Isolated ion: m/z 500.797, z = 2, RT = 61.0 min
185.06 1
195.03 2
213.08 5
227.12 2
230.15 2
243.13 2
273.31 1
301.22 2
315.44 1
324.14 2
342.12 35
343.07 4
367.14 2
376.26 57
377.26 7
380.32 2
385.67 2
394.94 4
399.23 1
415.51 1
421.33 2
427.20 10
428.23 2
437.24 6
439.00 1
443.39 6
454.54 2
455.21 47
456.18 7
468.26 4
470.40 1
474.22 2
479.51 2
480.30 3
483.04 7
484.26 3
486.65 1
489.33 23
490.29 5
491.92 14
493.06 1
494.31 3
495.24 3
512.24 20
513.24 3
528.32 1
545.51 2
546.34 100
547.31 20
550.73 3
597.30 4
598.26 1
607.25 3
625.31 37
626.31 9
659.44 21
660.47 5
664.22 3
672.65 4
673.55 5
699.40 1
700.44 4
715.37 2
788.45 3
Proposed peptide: DPELGLK[+229.1629] - 99%
Matched intensity: 83%; Cleavages seen: 6 of 6; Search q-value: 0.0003; Species: Homo sapiens; Order taken from the database: none
Annotated peaks:
546.34: y(3)
376.26: y(1)
455.21: b(4)
625.31: b(6)
342.12: b(3)
489.33: y(2)
659.44: y(4)
512.24: b(5)
547.31: y(3) 13C
491.92: prec-H2O(2+)
427.20: a(4)
626.31: b(6) 13C
456.18: b(4) 13C
377.26: y(1) 13C
437.24: b(4)-H2O
443.39: y(6)(2+)
660.47: y(4) 13C
490.29: y(2) 13C
213.08: b(2)
597.30: a(6)
513.24: b(5) 13C
494.31: b(5)-H2O
607.25: b(6)-H2O
788.45: y(5)
324.14: b(3)-H2O

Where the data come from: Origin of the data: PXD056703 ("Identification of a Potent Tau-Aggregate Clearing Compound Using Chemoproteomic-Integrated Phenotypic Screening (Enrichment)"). This sample is of Homo sapiens origin. Sample conditions: strain: SH-SY5Y; material: cell lysate; extract: streptavidin enrichment of probe-labelled proteins. The protease here was trypsin. Acquired on Orbitrap Fusion Lumos with CID. Expect fragment mass errors of up to 0.5 m/z.